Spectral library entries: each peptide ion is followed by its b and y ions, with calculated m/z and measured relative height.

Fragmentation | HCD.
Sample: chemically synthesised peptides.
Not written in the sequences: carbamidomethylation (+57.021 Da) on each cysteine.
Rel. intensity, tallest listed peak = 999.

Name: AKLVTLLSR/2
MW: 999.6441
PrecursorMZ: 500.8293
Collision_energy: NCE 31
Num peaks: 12
175.119 30 y_1
200.139 310 b_2
262.151 30 y_2
313.223 140 b_3
370.257 10 b_7^2+
375.235 60 y_3
412.292 60 b_4
465.311 110 y_8^2+
488.319 80 y_4
589.367 500 y_5
688.435 639 y_6
801.519 999 y_7

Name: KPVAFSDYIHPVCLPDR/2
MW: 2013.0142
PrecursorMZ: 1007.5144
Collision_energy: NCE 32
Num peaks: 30
175.119 270 y_1
226.155 80 b_2
325.223 190 b_3
387.199 160 y_3
396.261 190 b_4
500.283 90 y_4
543.329 160 b_5
630.361 50 b_6
660.313 120 y_5
745.388 190 b_7
757.877 40 b_13^2+
809.888 60 y_13^2+
845.406 160 y_14^2+
856.435 999 y_7
894.941 50 y_15^2+
908.451 170 b_8
943.467 430 y_16^2+
993.493 819 y_8
1021.535 240 b_9
1106.578 230 y_9
1158.594 330 b_10
1269.641 400 y_10
1384.668 220 y_11
1471.700 430 y_12
1618.768 370 y_13
1627.830 50 b_14
1689.805 310 y_14
1788.874 140 y_15
1839.910 60 b_16
1885.927 80 y_16

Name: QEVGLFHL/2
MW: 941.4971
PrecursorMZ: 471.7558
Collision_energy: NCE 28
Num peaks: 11
132.102 20 y_1
258.108 150 b_2
269.161 480 y_2
343.205 120 y_6^2+
357.177 40 b_3
406.208 140 b_7^2+
416.229 340 y_3
529.313 130 y_4
586.335 999 y_5
685.403 470 y_6
814.446 60 y_7

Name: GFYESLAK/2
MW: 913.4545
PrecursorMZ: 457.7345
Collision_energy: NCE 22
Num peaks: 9
147.113 20 y_1
205.097 210 b_2
218.150 30 y_2
355.690 190 y_6^2+
368.160 40 b_3
418.266 80 y_4
429.224 50 y_7^2+
547.309 210 y_5
710.372 999 y_6

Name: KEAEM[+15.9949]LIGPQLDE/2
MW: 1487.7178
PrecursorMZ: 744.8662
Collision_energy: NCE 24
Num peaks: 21
148.060 70 y_1
263.087 220 y_2
329.182 30 b_3
376.171 120 y_3
458.225 40 b_4
493.255 20 b_9^2+
504.230 20 y_4
557.284 220 b_10^2+
601.283 160 y_5
605.260 50 b_5
613.826 190 b_11^2+
658.304 689 y_6
671.340 160 b_12^2+
718.344 150 b_6
771.388 100 y_7
831.428 999 b_7
884.472 30 y_8
888.450 200 b_8
985.502 20 b_9
1113.561 200 b_10
1226.645 80 b_11

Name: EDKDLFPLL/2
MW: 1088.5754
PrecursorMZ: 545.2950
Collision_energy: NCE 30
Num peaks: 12
132.102 509 y_1
245.077 160 b_2
245.186 160 y_2
342.239 430 y_3
374.679 50 b_6^2+
423.206 260 b_7^2+
488.199 80 b_4
489.307 60 y_4
601.283 170 b_5
748.351 999 b_6
845.513 90 y_7
958.488 270 b_8

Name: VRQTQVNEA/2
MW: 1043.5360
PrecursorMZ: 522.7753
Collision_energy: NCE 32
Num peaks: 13
219.098 40 y_2
256.177 70 b_2
307.174 140 b_5^2+
333.140 70 y_3
356.709 50 b_6^2+
384.235 50 b_3
413.730 40 b_7^2+
478.251 230 b_8^2+
485.283 140 b_4
613.342 999 b_5
712.410 629 b_6
826.453 579 b_7
955.496 60 b_8